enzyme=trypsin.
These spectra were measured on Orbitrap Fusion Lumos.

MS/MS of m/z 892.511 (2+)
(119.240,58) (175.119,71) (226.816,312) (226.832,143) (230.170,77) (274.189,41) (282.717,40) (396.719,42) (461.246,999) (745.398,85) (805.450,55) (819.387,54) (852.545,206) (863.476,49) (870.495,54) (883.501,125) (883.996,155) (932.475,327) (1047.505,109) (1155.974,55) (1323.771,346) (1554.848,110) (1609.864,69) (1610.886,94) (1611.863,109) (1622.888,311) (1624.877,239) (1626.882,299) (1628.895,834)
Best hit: (+304.21)-K(+304.21)DLTAADGQTR
Est. probability: 0.99
Monoisotopic mass: 1783.0085 Da
Intensity explained: 45%
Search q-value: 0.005
Measured neutral mass: 1783.007 Da
Stretches of unproven order: T4-D7, G8-T10
Fragment assignments:
(119.240,58) [?] (175.119,71) [y1] (226.816,312) [?] (226.832,143) [?] (230.170,77) [?] (274.189,41) [?] (282.717,40) [?] (396.719,42) [?] (461.246,999) [y4] (745.398,85) [?] (805.450,55) [b10++] (819.387,54) [y8] (852.545,206) [b2] (863.476,49) [?] (870.495,54) [?] (883.501,125) [p-H2O++] (883.996,155) [p-NH3++] (932.475,327) [y9] (1047.505,109) [y10] (1155.974,55) [?] (1323.771,346) [b7] (1554.848,110) [?] (1609.864,69) [?] (1610.886,94) [?] (1611.863,109) [?] (1622.888,311) [?] (1624.877,239) [?] (1626.882,299) [?] (1628.895,834) [?]